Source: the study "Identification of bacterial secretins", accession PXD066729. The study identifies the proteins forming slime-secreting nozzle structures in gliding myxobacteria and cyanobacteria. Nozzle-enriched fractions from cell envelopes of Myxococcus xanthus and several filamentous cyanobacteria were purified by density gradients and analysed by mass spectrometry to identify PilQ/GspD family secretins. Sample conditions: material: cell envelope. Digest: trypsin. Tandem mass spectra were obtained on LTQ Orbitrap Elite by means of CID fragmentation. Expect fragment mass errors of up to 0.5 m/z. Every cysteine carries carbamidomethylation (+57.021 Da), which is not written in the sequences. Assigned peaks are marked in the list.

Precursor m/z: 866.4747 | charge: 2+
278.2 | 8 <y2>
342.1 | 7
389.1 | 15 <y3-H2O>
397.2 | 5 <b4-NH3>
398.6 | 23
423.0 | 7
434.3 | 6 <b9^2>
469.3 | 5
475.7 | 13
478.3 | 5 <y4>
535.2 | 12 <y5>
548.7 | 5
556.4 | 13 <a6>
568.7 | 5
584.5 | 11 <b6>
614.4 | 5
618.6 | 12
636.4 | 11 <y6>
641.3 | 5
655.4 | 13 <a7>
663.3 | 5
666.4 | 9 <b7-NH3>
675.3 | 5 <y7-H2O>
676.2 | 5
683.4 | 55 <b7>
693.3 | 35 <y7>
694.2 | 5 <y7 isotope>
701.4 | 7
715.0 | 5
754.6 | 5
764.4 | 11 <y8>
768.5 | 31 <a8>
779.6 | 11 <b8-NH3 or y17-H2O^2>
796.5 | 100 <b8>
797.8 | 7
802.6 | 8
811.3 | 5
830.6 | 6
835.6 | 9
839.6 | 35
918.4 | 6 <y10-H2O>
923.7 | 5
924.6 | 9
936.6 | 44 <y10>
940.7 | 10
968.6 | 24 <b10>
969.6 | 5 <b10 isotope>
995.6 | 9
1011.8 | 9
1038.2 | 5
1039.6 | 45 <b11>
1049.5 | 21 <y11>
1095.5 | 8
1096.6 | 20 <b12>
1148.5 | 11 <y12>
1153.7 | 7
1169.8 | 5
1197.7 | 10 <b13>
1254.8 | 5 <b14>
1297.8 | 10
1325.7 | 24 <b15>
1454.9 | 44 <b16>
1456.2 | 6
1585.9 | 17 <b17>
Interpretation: RVASAVVIATAGTGAEMK
How sure: almost certain, 99%
Competing matches: -
PTMs: none; Elemental formula: C73H130N22O24S; Explained intensity: 71%; Bonds covered: 12 of 17; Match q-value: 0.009; From protein: Lipoprotein (MXAN_2710, Q1D8U6); Neutral mass: 1730.935 Da; Stretches of unproven order: R1-V6